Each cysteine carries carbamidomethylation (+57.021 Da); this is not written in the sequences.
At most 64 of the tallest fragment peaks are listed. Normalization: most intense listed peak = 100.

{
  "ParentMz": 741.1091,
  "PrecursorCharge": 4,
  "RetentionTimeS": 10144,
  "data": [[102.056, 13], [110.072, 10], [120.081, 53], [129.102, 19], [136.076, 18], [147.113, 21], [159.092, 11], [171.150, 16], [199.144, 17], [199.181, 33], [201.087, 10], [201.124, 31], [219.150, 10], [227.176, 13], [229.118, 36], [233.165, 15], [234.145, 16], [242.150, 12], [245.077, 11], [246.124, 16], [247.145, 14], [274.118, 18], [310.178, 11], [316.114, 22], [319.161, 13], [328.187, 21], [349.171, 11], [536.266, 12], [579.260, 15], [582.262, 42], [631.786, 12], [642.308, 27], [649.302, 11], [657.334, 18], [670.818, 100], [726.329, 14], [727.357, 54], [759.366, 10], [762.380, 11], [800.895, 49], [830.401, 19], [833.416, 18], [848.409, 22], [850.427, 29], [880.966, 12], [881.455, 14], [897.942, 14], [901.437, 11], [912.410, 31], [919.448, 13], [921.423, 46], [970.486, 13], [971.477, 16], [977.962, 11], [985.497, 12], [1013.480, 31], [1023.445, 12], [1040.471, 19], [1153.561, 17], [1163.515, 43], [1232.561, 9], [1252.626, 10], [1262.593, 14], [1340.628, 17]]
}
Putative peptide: EFARCLAAEDVVFIGPDTHAIQAMGDK, very high
Chemical formula: C129H201N35O41S2; From protein: Propionyl-CoA carboxylase alpha chain, mitochondrial (PCCA, P05165); Residues the ladder does not order: E1-A7, E9-D10, P16-D17, Q22-M24, G25-D26
Annotation: 147.113 is y_1, 319.161 is y_3, 649.302 is y_6, 762.380 is y_7, 833.416 is y_8, 970.486 is y_9, 536.266 is y_10²⁺, 642.308 is y_12²⁺, 1340.628 is y_13, 670.818 is y_13²⁺, 727.357 is y_14²⁺, 800.895 is y_15²⁺, 850.427 is y_16²⁺, 848.409 is b_7, 919.448 is b_8, 1163.515 is b_10, 582.262 is b_10²⁺, 1262.593 is b_11, 129.102 is y_1-H2O, 1013.480 is y_19-NH3²⁺, 759.366 is b_6-H2O, 830.401 is b_7-H2O, 901.437 is b_8-H2O, 102.056 is a_1, 171.150 is internal-VV-CO, 199.144 is internal-VV, 201.087 is internal-AE, 219.150 is internal-VF-CO, 242.150 is internal-IQ, 245.077 is internal-ED, 247.145 is internal-VF, 316.114 is internal-AED, 110.072 is H immonium, 120.081 is F immonium

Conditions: The sample material stems from Homo sapiens. Recorded for this sample: method: Q Exactive, LC-MS/MS. enzyme=trypsin. Method used for fragmentation: HCD.